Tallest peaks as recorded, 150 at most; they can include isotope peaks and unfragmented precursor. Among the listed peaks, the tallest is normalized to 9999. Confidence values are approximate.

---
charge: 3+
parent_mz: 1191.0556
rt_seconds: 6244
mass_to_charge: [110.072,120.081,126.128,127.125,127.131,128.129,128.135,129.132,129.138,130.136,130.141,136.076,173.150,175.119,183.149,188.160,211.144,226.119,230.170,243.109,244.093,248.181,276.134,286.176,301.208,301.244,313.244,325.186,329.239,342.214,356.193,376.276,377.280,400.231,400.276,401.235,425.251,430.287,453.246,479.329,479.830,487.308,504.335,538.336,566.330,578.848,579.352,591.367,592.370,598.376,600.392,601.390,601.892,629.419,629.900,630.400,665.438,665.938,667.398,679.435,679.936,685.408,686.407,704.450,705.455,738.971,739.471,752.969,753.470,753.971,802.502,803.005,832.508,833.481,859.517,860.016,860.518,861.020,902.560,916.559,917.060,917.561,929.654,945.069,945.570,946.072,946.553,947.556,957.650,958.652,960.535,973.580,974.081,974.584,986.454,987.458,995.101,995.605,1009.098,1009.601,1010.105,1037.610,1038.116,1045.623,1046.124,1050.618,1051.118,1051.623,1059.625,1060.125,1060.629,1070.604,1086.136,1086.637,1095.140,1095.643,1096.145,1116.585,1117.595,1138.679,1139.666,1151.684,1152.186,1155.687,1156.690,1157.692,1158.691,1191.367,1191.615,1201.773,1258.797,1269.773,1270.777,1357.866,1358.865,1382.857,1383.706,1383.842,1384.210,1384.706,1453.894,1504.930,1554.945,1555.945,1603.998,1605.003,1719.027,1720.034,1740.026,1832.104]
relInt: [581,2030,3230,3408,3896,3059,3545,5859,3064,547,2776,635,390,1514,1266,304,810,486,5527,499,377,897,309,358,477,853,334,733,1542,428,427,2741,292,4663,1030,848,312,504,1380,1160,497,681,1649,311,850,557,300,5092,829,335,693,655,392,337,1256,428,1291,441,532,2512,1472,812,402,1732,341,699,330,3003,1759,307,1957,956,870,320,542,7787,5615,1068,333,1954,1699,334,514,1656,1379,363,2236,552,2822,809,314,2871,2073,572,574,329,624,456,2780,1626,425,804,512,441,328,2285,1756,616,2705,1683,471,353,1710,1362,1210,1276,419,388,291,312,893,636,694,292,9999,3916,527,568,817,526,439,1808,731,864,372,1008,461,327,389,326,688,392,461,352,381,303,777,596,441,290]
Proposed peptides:
1. (tmt)-VTGLK(tmt)PFGVFVDLGGATALLPINQISQK(tmt) | high
Modifications: a TMT 6/10/11-plex tag on the N-terminus, a TMT 6/10/11-plex tag on K5 and a TMT 6/10/11-plex tag on K28; Chemical formula: C158[13C]12H279N36[15N]3O43; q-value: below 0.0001; Protein match: Small ribosomal subunit protein bS1 (rpsA, O33698); Residues: 200-227; Taxon: Synechococcus elongatus; Neutral mass: 3570.145 Da; Residues the ladder does not order: P6-F7, P21-I22
Assignments:
  120.081 imm. F
  126.128 reporter ion
  127.125 reporter ion
  127.131 reporter ion
  128.129 reporter ion
  128.135 reporter ion
  129.132 reporter ion
  129.138 reporter ion
  130.136 reporter ion
  130.141 reporter ion
  183.149 internal LP-28
  211.144 internal LP
  230.170 intact tag
  243.109 internal NQ
  286.176 internal TAL
  301.244 a1
  325.186 internal PIN
  329.239 b1
  356.193 internal INQ
  376.276 y1
  377.280 y1 isotope
  430.287 b2
  453.246 internal PINQ
  479.329 b5(2+)
  479.830 b5(2+) isotope
  487.308 b3
  504.335 y2
  566.330 internal PINQI
  578.848 y8(2+)
  579.352 y8(2+) isotope
  591.367 y3
  592.370 y3 isotope
  600.392 b4
  629.419 internal TGLK(tmt)
  629.900 b8(2+)
  630.400 b8(2+) isotope
  679.435 b9(2+)
  679.936 b9(2+) isotope
  704.450 y4
  705.455 y4 isotope
  752.969 b10(2+)
  753.470 b10(2+) isotope
  753.971 b10(2+) 2nd isotope
  802.502 b11(2+)
  803.005 b11(2+) isotope
  832.508 y5
  860.016 b12(2+)
  860.518 b12(2+) isotope
  861.020 b12(2+) 2nd isotope
  916.559 b13(2+)
  917.060 b13(2+) isotope
  917.561 b13(2+) 2nd isotope
  929.654 a5
  945.069 b14(2+)
  945.570 b14(2+) isotope
  946.072 b14(2+) 2nd isotope
  946.553 y6
  947.556 y6 isotope
  957.650 b5
  958.652 b5 isotope
  973.580 b15(2+)
  974.081 b15(2+) isotope
  974.584 b15(2+) 2nd isotope
  1009.098 b16(2+)
  1009.601 b16(2+) isotope
  1010.105 b16(2+) 2nd isotope
  1050.618 b17-18(2+)
  1051.118 b17-18(2+) isotope
  1051.623 b17-18(2+) 2nd isotope
  1086.136 b18-18(2+)
  1086.637 b18-18(2+) isotope
  1095.140 b18(2+)
  1095.643 b18(2+) isotope
  1096.145 b18(2+) 2nd isotope
  1138.679 y8-18
  1139.666 y8-17
  1151.684 b19(2+)
  1152.186 b19(2+) isotope
  1156.690 y8
  1157.692 y8 isotope
  1158.691 y8 2nd isotope
  1201.773 b7
  1258.797 b8
  1269.773 y9
  1270.777 y9 isotope
  1357.866 b9
  1358.865 b9 isotope
  1382.857 y10
  1453.894 y11
  1504.930 b10
  1554.945 y12
  1555.945 y12 isotope
  1603.998 b11
  1605.003 b11 isotope
  1719.027 b12
  1720.034 b12 isotope
  1740.026 y15
  1832.104 b13

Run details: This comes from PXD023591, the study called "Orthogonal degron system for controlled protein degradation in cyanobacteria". This sample is of Synechococcus elongatus PCC 7942 = FACHB-805 origin. Sample conditions: strain: PCC 7942; method: TMT labelling, nanoLC-MS/MS Q Exactive HF-X, HCD DDA; mixed conditions: uninduced, 2 h induced, 4 h induced degron system (3 replicates each). The digesting enzyme was trypsin.